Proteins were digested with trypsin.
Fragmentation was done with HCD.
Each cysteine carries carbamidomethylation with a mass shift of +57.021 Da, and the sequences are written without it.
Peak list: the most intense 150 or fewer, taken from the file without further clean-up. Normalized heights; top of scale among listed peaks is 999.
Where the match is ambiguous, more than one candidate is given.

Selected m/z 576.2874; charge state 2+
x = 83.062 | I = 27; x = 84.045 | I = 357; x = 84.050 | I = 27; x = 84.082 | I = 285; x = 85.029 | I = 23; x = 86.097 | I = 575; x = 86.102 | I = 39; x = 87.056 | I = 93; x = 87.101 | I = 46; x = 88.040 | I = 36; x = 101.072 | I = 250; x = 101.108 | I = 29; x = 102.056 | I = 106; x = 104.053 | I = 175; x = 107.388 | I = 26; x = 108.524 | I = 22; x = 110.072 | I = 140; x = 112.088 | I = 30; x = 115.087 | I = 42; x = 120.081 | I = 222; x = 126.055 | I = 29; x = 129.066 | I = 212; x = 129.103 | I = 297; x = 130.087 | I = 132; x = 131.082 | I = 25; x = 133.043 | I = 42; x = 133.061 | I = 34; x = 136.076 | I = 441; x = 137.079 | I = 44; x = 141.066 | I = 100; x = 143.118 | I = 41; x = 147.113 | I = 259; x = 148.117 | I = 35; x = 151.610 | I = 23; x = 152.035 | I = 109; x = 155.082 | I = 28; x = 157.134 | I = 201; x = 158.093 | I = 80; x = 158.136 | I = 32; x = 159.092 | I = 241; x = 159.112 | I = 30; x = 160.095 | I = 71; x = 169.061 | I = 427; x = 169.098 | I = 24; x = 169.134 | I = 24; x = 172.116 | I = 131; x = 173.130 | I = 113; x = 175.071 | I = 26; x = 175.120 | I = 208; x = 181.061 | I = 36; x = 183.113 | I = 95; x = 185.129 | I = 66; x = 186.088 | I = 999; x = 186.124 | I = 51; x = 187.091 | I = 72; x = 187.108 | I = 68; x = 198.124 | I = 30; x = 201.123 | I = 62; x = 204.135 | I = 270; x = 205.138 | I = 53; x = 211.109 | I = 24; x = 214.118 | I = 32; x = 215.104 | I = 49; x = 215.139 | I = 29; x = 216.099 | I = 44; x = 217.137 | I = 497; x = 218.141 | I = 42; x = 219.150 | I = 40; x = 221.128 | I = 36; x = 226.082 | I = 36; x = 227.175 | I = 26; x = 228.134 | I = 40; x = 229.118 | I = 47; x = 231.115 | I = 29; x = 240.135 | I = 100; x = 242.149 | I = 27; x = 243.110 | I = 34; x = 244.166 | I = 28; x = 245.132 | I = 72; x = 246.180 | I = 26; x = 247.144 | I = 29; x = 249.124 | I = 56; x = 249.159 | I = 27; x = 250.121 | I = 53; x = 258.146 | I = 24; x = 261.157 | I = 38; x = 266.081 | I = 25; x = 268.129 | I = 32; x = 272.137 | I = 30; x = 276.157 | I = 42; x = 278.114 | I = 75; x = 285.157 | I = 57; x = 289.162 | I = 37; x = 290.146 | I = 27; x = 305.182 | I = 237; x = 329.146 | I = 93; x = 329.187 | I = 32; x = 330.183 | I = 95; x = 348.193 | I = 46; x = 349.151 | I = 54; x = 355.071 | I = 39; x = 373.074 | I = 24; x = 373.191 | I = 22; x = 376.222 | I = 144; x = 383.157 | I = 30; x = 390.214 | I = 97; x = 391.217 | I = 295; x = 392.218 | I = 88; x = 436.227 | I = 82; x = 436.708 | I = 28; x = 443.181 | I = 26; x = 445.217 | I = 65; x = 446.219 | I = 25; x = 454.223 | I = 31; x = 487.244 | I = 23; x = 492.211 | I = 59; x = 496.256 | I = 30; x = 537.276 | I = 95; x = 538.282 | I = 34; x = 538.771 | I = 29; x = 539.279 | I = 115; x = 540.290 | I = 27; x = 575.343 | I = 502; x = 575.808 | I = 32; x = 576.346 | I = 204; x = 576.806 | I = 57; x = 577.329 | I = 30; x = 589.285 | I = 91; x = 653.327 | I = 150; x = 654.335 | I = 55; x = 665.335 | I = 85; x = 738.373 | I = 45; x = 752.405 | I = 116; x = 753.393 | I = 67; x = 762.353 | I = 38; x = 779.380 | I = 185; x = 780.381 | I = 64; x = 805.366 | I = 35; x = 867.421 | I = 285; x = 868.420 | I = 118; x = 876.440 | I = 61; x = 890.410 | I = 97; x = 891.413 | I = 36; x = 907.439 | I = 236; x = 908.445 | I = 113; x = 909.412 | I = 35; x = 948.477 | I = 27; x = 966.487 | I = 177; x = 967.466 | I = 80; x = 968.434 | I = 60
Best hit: GQVDVNYATGK
Estimated confidence: near certain
PTMs: none | Formula: C49H78N14O18 | Precursor mass error: -1.4 ppm | Explained intensity: 41% | Bonds covered: 8 of 10 | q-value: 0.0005 | Order not fixed by the main ion series: G1-Q2, D4-V5
Annotated peaks:
b2 186.088
imm. Y 136.076
b2-NH3 169.061
imm. Q-NH3 84.045
y1-H2O 129.103
imm. K-NH3 84.082
y8 867.421
y2 204.135
y1 147.113
imm. Q 101.072
y3 305.182
y9 966.487
y6 653.327
y4 376.222
y1-NH3 130.087
y8 iso1 868.420
y5 539.279
imm. N 87.056
internal DVN 329.146
a2 158.093
b2 iso1 187.091
y2-NH3 187.108
internal DVNY 492.211
b3 285.157
y6 iso1 654.335
internal NYA 349.151
y2 iso1 205.138
y2-H2O 186.124
imm. Y iso1 137.079
imm. D 88.040
y1 iso1 148.117
b3-NH3 268.129
b4-NH3 383.157
y10-H2O²⁺ 538.771
imm. K 101.108
y9-H2O 948.477